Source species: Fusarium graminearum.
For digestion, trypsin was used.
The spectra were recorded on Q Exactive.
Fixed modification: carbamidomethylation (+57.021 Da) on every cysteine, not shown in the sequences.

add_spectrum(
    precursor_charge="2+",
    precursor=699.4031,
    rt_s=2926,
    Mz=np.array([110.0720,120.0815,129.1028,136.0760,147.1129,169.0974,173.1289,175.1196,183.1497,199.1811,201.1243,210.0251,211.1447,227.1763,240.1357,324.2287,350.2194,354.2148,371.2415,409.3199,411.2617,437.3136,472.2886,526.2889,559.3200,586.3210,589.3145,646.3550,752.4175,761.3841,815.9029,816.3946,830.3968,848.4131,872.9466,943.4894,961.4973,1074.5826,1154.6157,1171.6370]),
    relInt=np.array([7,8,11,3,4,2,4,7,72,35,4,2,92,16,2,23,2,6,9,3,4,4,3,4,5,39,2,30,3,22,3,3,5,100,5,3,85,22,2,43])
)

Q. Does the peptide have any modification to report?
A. Nope.

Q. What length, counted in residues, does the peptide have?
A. 13 amino acid residues.

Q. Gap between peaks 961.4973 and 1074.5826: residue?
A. That is a gap of 113.0853, so it matches leucine or isoleucine (L/I) (residue mass 113.0841).

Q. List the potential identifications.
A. LLPLISDSSTPVR 99%

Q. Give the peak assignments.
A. y1 = 175.1196, y3 = 371.2415, y4 = 472.2886, y5 = 559.3200, y6 = 646.3550, y7 = 761.3841, y8 = 848.4131, y9 = 961.4973, y10 = 1074.5826, y11 = 1171.6370, y11++ = 586.3210, b2 = 227.1763, b3 = 324.2287, b4 = 437.3136, y3-NH3 = 354.2148, y8-H2O = 830.3968, y9-H2O = 943.4894, y11-NH3 = 1154.6157, a2 = 199.1811, a4 = 409.3199, internal IS-CO = 173.1289, internal LP-CO = 183.1497, internal IS = 201.1243, internal LP = 211.1447, internal PLIS = 411.2617, internal PLISD = 526.2889

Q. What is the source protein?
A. Pre-rRNA-processing protein (FUG_LOCUS527, A0A2H3G8J1, Gibberella zeae), residues 105 to 117.

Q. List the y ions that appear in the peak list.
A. y1, y3, y4, y5, y6, y7, y8, y9, y10 and y11.

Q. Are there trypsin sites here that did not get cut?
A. No missed cleavages.